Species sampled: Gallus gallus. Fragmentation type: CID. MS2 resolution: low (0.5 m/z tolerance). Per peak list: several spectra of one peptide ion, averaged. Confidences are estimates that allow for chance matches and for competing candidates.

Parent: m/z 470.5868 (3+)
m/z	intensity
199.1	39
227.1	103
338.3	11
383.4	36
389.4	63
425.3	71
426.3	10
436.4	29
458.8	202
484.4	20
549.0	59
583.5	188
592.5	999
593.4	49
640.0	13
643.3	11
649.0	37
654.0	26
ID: LLSPKLDSMSYR
Confidence: 0.99
PTMs: none | Elemental formula: C62H104N16O19S | Bonds covered: 7 of 11
Identified fragments:
- 199.1: a2+
- 227.1: b2+
- 338.3: y2+
- 383.4: a4+
- 425.3: y3+
- 426.3: y3+ isotope
- 436.4: y7++
- 484.4: b9-H2O++
- 549.0: y9++
- 583.5: y10-H2O++
- 592.5: y10++
- 643.3: y5+
- 649.0: y11++